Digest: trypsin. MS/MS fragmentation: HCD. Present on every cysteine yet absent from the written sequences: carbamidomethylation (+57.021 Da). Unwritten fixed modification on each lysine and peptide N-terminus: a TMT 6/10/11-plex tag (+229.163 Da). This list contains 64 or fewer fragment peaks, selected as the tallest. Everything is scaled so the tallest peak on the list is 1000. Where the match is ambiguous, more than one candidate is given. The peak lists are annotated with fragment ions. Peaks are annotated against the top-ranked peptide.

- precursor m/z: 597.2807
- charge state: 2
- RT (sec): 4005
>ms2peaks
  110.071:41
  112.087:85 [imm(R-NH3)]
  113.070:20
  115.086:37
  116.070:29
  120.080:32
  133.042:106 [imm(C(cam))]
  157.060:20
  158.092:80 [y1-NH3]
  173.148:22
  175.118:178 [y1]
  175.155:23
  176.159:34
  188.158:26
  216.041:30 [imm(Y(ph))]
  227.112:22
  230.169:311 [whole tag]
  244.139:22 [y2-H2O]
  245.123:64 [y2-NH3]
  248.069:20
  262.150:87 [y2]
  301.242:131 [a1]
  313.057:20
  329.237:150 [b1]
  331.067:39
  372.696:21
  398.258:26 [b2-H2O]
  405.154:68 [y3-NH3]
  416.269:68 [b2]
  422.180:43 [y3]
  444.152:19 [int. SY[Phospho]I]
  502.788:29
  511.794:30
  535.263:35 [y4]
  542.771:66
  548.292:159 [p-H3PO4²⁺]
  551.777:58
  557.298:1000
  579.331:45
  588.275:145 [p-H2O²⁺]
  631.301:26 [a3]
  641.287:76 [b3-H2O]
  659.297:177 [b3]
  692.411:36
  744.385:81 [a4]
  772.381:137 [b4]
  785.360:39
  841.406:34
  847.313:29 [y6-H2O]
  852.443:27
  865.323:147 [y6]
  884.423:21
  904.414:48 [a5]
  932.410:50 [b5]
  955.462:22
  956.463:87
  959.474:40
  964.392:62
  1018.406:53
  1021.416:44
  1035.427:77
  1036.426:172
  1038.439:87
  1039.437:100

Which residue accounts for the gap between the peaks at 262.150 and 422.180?
They sit 160.030 apart, and that matches cysteine (C) with carbamidomethylation (residue mass 160.031).

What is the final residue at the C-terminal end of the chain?
It is arginine (R).

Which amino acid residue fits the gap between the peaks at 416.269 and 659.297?
The gap amounts to 243.028; the matching residue is tyrosine (Y) with phosphorylation at residue mass 243.030.

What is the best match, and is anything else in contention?
VSY[Phospho]ICSR
Estimated probability: 0.99

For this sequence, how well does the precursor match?
The mass error is -3.9 ppm, as the calculated m/z is 597.2830.

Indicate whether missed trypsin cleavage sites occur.
There are none.

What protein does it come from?
Glycogen synthase kinase-3 alpha (Gsk3a, Q2NL51), residues 277 to 283 (shared; other genes: 1).